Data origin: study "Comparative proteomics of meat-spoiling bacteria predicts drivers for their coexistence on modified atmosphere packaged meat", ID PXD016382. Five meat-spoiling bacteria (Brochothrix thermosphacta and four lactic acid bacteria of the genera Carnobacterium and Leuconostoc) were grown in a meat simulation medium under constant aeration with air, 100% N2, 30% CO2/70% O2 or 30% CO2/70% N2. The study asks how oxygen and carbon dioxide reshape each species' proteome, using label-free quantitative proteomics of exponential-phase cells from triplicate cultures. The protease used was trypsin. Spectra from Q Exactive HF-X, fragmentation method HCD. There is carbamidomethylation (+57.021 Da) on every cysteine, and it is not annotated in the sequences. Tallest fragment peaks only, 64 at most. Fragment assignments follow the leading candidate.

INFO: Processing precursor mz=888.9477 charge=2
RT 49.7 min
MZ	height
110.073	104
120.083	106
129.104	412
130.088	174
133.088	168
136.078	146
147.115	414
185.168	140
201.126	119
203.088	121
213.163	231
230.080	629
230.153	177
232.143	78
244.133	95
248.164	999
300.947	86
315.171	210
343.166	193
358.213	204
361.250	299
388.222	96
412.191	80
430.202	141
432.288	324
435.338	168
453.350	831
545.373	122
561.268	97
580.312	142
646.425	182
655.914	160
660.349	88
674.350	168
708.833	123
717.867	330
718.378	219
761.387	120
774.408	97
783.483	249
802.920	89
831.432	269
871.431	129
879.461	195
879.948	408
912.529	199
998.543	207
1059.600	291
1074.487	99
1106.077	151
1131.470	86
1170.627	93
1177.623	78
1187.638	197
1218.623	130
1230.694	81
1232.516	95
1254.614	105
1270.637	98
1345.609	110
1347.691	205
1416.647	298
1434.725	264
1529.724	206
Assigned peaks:
147.115,y1 +K
248.164,y2 +T
361.250,y3 +I
432.288,y4 +A
545.373,y5 +L
646.425,y6 +T
783.483,y7 +H
912.529,y8 +E
1059.600,y9 +F
1347.691,y11 +CQ
674.350,y11^2
1434.725,y12 +S
717.867,y12^2
774.408,y13^2 +L
802.920,y14^2 +G
831.432,y15^2 +G
230.080,b3 +DGG
343.166,b4 +L
430.202,b5 +S
1131.470,b10
1232.516,b11 +T
1345.609,b12 +L
1416.647,b13 +A
1529.724,b14 +I
129.104,y1-18
130.088,y1-17
230.153,y2-18
1170.627,y10-17
412.191,b5-18
315.171,a4
879.948,p-18^2
201.126,internal-LS
110.073,immonium H
120.083,immonium F
Best match: DGGLSCQFEHTLAITK
Confidence: 50%
Alternatives: DGGISCQFEHTLAITK (prob. 50%)
Measured neutral mass: 1775.881 Da